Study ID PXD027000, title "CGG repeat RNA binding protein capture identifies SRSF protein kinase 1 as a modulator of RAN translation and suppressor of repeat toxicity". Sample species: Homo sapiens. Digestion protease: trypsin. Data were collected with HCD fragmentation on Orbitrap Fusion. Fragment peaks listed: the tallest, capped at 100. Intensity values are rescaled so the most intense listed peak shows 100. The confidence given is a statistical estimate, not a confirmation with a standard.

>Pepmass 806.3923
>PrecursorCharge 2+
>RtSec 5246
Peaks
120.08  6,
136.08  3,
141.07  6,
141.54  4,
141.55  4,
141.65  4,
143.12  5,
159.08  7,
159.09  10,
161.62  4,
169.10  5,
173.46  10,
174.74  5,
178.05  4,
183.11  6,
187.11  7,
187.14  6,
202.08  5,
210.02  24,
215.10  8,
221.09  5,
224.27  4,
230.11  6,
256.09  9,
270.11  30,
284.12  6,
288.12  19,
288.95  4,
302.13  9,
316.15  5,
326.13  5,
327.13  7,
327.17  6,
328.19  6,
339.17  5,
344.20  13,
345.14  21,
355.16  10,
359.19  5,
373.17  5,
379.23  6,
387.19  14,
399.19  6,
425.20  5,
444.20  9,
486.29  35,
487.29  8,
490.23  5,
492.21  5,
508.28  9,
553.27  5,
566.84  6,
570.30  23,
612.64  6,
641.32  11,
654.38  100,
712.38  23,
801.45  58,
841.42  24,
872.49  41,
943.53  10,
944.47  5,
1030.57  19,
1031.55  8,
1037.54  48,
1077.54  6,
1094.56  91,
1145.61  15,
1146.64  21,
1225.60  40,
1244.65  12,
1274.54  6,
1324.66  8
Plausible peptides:
- ASEVMGPVEAAPEYR[Label:13C(6)] | secure, 99%
Modified residues: a heavy SILAC label on R15
Theoretical neutral mass: 1610.7706 Da
Precursor mass error: -0.3 ppm
Explained intensity: 38%
Bonds covered: 10 of 14
Taxon: Homo sapiens
Neutral mass: 1610.770 Da
Residues whose order the peaks leave open: A1-S2, P7-V8, P12-E13, Y14-R15
Identified fragments:
mz,ion
344.20,y2
570.30,y4
641.32,y5
712.38,y6
841.42,y7
1037.54,y9
1094.56,y10
1225.60,y11
1324.66,y12
159.08,b2
288.12,b3
387.19,b4
553.27,y4-NH3
1077.54,y10-NH3
141.07,b2-H2O
270.11,b3-H2O
359.19,a4
316.15,internal-SEV
136.08,imm Y